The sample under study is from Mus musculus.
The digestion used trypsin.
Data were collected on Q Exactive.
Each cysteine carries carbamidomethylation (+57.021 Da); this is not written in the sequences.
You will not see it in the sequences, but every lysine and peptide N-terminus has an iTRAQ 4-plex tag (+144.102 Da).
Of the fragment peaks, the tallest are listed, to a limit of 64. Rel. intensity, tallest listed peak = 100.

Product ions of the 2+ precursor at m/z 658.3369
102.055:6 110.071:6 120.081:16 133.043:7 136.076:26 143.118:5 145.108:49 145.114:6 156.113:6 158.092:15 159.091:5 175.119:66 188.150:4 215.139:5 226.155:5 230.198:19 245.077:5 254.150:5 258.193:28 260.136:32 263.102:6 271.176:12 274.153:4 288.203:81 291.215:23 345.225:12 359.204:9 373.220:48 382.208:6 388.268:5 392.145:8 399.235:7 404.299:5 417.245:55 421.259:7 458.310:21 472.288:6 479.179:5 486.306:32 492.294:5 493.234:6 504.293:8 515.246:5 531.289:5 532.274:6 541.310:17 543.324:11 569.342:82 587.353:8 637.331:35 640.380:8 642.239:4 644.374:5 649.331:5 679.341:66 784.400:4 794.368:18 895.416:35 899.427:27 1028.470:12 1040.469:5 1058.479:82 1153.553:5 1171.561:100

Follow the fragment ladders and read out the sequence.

Taking the precursor at m/z 658.3369 with its charge of 2+, we get a neutral mass of 1314.659 Da.

y series, read from the C-terminus, starting from water plus a proton (19.018):
y1 175.119: +156.101 = R
y2 288.203: +113.084 = L/I
y3 417.245: +129.042 = E
y4 532.274: +115.029 = D
y5 679.341: +147.067 = F
y6 794.368: +115.027 = D
y7 895.416: +101.048 = T
y8 1058.479: +163.063 = Y
Gap between the last y ion and the whole peptide (MH+): 257.19 = L/I with the terminal +144.10

In the b series, reading runs from the N-terminus and begins at a proton (1.007):
b1 258.193: +257.186 = L/I with the terminal +144.10
b2 421.259: +163.066 = Y
b4 637.331: +216.072 = a gap that may be D + T, or E + S (this step gives no order)
b5 784.400: +147.069 = F
b6 899.427: +115.027 = D
b7 1028.470: +129.043 = E
The last b ion falls 269.19 short of MH+ minus water, which corresponds to a gap that may be L/I + R (this step gives no order)

The matched peptide reads LYTDFDEIR and has a calculated mass of 1314.658 Da. The masses do not tell L from I, so that choice is not read from the ladders.

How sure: 0.99
Matched peaks: 175.119 [y1+]; 288.203 [y2+]; 417.245 [y3+]; 532.274 [y4+]; 679.341 [y5+]; 794.368 [y6+]; 895.416 [y7+]; 1058.479 [y8+]; 258.193 [b1+]; 421.259 [b2+]; 637.331 [b4+]; 784.400 [b5+]; 899.427 [b6+]; 1028.470 [b7+]; 158.092 [y1-NH3+]; 271.176 [y2-NH3+]; 399.235 [y3-H2O+]; 515.246 [y4-NH3+]; 1040.469 [y8-H2O+]; 504.293 [b3-H2O+]; 230.198 [a1+]; 649.331 [p-H2O++]; 245.077 [int(DE)]; 263.102 [int(DF)]; 392.145 [int(FDE)]; 479.179 [int(TDFD)]; 102.055 [immonium E]; 120.081 [immonium F]; 136.076 [immonium Y]; 145.108 [cleaved tag]